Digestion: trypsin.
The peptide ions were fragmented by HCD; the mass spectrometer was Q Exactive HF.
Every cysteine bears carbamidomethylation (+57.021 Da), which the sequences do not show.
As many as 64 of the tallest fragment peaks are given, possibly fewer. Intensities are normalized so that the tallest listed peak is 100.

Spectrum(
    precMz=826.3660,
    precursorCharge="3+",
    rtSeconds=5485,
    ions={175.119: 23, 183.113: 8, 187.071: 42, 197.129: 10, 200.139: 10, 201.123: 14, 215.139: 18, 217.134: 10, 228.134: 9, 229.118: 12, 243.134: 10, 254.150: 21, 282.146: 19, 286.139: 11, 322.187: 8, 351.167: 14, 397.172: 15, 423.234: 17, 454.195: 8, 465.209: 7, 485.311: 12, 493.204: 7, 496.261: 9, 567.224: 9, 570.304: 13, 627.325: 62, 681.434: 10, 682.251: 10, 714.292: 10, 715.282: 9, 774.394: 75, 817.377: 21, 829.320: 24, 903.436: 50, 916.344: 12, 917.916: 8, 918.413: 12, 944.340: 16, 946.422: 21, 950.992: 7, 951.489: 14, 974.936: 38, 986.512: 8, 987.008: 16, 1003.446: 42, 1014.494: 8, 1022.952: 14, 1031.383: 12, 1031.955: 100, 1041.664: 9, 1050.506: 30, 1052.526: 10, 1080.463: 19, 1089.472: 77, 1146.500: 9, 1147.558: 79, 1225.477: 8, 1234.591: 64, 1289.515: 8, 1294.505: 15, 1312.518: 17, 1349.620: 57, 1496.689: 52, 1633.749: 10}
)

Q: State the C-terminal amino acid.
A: R, arginine.

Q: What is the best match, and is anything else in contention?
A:
- EGLN[+0.9840]GGGGGGSHFDSPFEFGFTFR (near certain)

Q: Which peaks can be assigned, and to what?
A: y1 175.119 | b2 187.071 | internal LN[+0.9840]-CO 201.123 | internal LN[+0.9840] 229.118 | b3-H2O 282.146 | internal GLN[+0.9840] 286.139 | y2 322.187 | b4-H2O 397.172 | y3 423.234 | b5-H2O 454.195 | y4 570.304 | y5 627.325 | b16(2+) 714.292 | y6 774.394 | y13(2+) 817.377 | y7 903.436 | y16(2+) 917.916 | y16(2+)+i 918.413 | y17(2+) 946.422 | y18(2+) 974.936 | y19(2+) 1003.446 | y20-H2O(2+) 1022.952 | y20(2+) 1031.955 | y8 1050.506 | y21-H2O(2+) 1080.463 | y21(2+) 1089.472 | y9 1147.558 | y10 1234.591 | b15-H2O 1312.518 | y11 1349.620 | y12 1496.689 | y13 1633.749

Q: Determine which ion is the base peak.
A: The m/z 1031.955 peak is y20(2+), meaning the last 20 residues (GGGGGGSHFDSPFEFGFTFR), charge 2+.